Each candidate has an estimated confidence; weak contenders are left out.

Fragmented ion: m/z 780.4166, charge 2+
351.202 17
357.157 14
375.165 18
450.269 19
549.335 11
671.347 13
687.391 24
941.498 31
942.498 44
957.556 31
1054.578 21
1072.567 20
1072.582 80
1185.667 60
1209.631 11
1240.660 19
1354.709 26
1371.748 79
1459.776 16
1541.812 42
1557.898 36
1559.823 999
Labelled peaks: 351.202 [y3], 450.269 [y4], 549.335 [y5], 957.556 [y8], 1072.582 [y9], 1185.667 [y10], 1371.748 [y11], 375.165 [b3], 1209.631 [b10], 1054.578 [y9-18], 1354.709 [y11-17], 357.157 [b3-18], 1559.823 [precursor]
Sequence: TSWLDGK(+86.04)HVVFGK - probable, 85%
Molecular formula: C73H110N18O20 | Precursor mass error: +2.7 ppm | Explained intensity: 85% | Cleavages seen: 7 of 12 | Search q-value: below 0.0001 | From protein: Peptidyl-prolyl cis-trans isomerase B (Ppib, P24369) | Protein positions: 159-171 | Neutral mass: 1558.819 Da | Residues the ladder does not order: T1-S2, G6-H8, F11-K13

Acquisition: Source species: Mus musculus. The sample: material: kidney. Enzyme: trypsin. Instrument: timsTOF Pro. The peak lists were processed by MaxQuant, which moves fragments of known charge to their 1+ m/z.